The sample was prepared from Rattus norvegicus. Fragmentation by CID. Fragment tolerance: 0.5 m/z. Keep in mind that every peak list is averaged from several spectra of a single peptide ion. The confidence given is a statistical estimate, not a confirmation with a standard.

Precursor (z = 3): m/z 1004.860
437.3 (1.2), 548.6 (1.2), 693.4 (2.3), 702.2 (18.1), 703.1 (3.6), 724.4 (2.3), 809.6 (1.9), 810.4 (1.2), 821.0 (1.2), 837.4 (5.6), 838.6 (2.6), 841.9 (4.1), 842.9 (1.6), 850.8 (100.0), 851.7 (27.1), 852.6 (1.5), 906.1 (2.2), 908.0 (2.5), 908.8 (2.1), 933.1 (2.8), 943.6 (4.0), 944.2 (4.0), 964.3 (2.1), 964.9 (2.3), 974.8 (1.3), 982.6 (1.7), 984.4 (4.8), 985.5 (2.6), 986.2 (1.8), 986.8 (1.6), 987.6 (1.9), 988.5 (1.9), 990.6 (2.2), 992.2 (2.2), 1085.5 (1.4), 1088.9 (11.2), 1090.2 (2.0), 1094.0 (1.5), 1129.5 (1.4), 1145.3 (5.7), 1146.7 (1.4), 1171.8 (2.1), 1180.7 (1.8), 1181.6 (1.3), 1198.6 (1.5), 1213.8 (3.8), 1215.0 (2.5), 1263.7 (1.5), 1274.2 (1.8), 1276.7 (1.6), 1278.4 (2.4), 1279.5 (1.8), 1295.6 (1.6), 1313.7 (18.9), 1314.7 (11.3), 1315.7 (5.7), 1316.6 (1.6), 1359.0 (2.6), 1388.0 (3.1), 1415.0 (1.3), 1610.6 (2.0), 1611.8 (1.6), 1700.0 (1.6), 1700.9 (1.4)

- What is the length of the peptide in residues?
  Residue count: 25.

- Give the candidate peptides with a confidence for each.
  ALLC(+57.02)EHLFTLDPTVPPLPFREEVYR 99%

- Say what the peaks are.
  702.2: y11(2+), 724.4: b6, 837.4: b7, 838.6: b7 13C, 850.8: y14(2+), 906.1: y22(3+), 908.0: y15(2+), 943.6: y23(3+), 964.9: y16(2+), 984.4: b8, 985.5: b8 13C, 1088.9: y18(2+), 1145.3: y19(2+), 1213.8: y20(2+), 1278.4: y21(2+), 1313.7: b11, 1314.7: b11 13C, 1700.0: y14, 1700.9: y14 13C